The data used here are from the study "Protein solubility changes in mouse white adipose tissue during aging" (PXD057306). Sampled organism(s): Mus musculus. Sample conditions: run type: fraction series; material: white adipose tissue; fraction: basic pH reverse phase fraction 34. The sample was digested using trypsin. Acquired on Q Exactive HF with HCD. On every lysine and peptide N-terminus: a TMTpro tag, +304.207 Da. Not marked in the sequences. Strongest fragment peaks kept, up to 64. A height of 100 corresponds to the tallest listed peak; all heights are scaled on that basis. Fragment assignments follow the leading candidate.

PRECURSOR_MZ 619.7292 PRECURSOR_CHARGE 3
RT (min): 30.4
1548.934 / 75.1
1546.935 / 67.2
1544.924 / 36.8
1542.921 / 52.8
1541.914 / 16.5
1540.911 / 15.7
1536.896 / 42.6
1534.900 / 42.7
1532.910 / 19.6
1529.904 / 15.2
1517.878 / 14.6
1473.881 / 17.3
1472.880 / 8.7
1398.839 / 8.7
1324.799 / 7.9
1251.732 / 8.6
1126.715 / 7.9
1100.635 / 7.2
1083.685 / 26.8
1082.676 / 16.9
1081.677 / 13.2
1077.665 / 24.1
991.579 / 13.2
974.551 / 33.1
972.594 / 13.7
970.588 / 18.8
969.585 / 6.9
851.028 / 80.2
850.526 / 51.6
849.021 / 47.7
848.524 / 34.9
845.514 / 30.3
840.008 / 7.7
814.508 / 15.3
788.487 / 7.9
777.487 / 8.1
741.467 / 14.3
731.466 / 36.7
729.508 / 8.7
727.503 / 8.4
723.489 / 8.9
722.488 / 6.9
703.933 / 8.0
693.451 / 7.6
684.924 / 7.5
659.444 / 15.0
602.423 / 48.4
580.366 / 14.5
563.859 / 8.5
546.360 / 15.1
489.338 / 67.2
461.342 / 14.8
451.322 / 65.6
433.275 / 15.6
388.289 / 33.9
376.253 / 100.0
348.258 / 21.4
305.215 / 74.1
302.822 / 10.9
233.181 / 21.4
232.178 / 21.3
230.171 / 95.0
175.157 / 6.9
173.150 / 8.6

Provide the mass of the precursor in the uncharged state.
1856.166 Da, where the mass equals 3 times (m/z − 1.00728).

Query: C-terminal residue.
Lysine, symbol K.

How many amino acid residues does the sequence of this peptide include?
8 residues long.

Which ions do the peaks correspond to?
305.215: tag ion; 348.258: a1; 376.253: b1; 451.322: y1; 461.342: a2; 489.338: b2; 563.859: y4²⁺; 602.423: b3; 684.924: y6²⁺; 703.933: b7²⁺; 731.466: b4; 741.467: y7²⁺; 845.514: b5; 974.551: b6; 1126.715: y4

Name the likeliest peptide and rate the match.
#1 ALLENEKK: confident, 99%

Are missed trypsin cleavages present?
1 left uncut: after K7.

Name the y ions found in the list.
y1, y4, y6 and y7.

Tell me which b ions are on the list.
b1, b2, b3, b4, b5, b6 and b7.